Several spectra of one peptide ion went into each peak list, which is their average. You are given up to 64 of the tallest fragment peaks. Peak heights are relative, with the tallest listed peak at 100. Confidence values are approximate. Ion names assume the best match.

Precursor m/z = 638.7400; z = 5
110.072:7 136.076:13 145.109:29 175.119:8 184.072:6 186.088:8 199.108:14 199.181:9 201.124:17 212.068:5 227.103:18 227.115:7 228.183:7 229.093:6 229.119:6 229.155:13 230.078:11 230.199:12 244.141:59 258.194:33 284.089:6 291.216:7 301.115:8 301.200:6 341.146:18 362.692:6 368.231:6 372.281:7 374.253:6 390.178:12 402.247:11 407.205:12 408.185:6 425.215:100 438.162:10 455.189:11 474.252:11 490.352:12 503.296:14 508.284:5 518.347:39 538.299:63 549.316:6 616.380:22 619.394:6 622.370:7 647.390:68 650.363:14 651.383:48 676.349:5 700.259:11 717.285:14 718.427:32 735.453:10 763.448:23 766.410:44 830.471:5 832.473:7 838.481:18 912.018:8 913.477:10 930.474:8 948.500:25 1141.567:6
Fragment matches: 175.119 [y1], 425.215 [y3], 538.299 [y4], 651.383 [y5], 766.410 [y6], 913.477 [y7], 1141.567 [y9], 258.194 [b1], 518.347 [b3], 647.390 [b4], 718.427 [b5], 832.473 [b6], 838.481 [b12(2+)], 912.018 [b13(2+)], 244.141 [y2-18], 407.205 [y3-18], 408.185 [y3-17], 930.474 [b7-17], 230.199 [a1], 490.352 [a3], 619.394 [a4], 186.088 [internal AN], 199.108 [internal PE-28], 201.124 [internal DI-28], 227.103 [internal PE], 229.093 [internal NN], 229.119 [internal DI], 230.078 [internal ND], 301.115 [internal AND], 341.146 [internal PEN], 374.253 [internal TK[+144.1021]], 402.247 [internal K[+144.1021]E], 455.189 [internal PENN], 503.296 [internal TK[+144.1021]E], 549.316 [internal K[+144.1021]EF], 616.380 [internal LTK[+144.1021]E], 650.363 [internal TK[+144.1021]EF], 717.285 [internal PENNFD], 136.076 [Y immonium], 145.109 [intact tag]
Candidate: [+144.1021]-IIFEANDILTK[+144.1021]EFPENNFDLIYSR (near certain)
PTMs: an iTRAQ 4-plex tag on the N-terminus and an iTRAQ 4-plex tag on K11
Molecular formula: C142[13C]6H225N33[15N]2O43
Monoisotopic mass: 3188.6638 Da
Bonds covered: 14 of 23
Taxon: Plasmodium falciparum

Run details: The sample under study is from Plasmodium falciparum. Spectra were acquired by HCD fragmentation.